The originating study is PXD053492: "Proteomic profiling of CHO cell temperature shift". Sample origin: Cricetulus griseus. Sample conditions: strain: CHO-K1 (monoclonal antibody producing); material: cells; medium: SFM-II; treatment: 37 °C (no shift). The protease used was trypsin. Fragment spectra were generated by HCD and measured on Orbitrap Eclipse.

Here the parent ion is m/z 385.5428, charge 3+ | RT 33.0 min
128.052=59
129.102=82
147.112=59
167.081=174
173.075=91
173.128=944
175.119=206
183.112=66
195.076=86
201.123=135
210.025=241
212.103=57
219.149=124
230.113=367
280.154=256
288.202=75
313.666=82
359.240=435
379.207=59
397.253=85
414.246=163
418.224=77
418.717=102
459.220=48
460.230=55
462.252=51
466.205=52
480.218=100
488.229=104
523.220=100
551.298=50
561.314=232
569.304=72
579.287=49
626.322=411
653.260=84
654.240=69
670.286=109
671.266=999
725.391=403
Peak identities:
147.11,y1
397.25,y3
569.30,y5
626.32,y6
313.67,y6++
725.39,y7
201.12,b2
129.10,y1-H2O
551.30,y5-H2O
418.22,y8-H2O++
418.72,y8-NH3++
183.11,b2-H2O
173.13,a2
Call: SLTQVGGDHIK, 0.99
Formula: C49H83N15O17
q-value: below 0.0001